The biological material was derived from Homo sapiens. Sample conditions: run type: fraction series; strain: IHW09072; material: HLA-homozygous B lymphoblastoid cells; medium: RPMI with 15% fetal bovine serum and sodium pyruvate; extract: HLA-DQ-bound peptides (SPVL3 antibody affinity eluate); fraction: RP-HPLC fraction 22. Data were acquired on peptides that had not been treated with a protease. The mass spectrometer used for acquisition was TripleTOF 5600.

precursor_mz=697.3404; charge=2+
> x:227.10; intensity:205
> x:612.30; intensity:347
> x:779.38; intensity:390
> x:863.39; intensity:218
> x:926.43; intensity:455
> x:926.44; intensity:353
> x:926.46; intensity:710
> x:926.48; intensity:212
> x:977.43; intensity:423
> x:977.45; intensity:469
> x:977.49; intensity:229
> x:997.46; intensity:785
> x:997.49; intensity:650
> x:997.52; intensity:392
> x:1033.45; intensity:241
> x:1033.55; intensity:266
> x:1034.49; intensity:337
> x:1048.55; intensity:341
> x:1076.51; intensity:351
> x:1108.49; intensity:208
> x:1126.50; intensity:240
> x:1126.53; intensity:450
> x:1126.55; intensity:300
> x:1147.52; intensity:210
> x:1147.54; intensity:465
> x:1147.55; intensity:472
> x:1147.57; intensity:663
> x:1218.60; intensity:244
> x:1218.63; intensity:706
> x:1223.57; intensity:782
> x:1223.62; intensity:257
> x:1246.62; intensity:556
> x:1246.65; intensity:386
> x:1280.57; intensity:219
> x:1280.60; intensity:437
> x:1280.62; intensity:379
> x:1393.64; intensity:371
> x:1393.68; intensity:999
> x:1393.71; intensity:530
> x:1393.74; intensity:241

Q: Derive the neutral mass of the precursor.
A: That works out to 1392.666 Da: (m/z − 1.00728) × 2.

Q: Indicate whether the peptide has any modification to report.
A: Modifications to report: none.

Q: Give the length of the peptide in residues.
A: 13 amino acid residues.

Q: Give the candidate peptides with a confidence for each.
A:
  LGPEAFRFDGGVE (confidence 0.99)

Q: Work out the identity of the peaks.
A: y7 (779.38) | y8 (926.44) | y9 (997.46) | y10 (1126.53) | y11 (1223.57) | y12 (1280.60) | b11 (1147.55) | b12 (1246.62) | y10-H2O (1108.49) | a12 (1218.63) | precursor (1393.68)

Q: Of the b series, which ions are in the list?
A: b11 and b12.

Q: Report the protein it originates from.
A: Mannosyl-oligosaccharide 1,2-alpha-mannosidase IA (MAN1A1, P33908), residues 519 to 531.